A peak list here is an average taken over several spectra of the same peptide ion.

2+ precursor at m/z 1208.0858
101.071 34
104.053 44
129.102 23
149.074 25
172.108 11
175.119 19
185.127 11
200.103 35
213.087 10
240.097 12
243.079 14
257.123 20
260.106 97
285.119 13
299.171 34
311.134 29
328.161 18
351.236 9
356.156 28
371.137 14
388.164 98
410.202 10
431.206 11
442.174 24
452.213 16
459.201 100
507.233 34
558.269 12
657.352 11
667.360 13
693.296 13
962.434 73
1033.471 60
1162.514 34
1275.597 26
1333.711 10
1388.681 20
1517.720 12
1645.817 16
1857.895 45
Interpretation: MQQAVPDKELLEAPTAGEGATCR, 0.99
Modified residues: none
Molecular formula: C100H167N29O36S2
Intensity explained: 81%
Cleavages seen: 14 of 22
Protein: Quinolinate synthase (nadA, P11458)
Residues: 270-292
Order not fixed by the main ion series: M1-Q2, P6-D7, P14-A16, G17-E18, G19-C22
Fragment annotation:
b4: 459.201
b3: 388.164
b2: 260.106
y10: 962.434
y11: 1033.471
y18: 1857.895
imm. M: 104.053
int(QA): 200.103
int(QAV): 299.171
imm. Q: 101.071
y5: 507.233
y12: 1162.514
y13: 1275.597
b4-NH3: 442.174
int(QQ): 257.123
y14: 1388.681
y1: 175.119
int(QQA): 328.161
y16: 1645.817
b2-NH3: 243.079
b3-NH3: 371.137
y7: 693.296
y15: 1517.720
b5: 558.269
a4: 431.206
int(QA-CO): 172.108
int(PD): 213.087

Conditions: The sample was obtained from Escherichia coli. How were the ions fragmented? By HCD.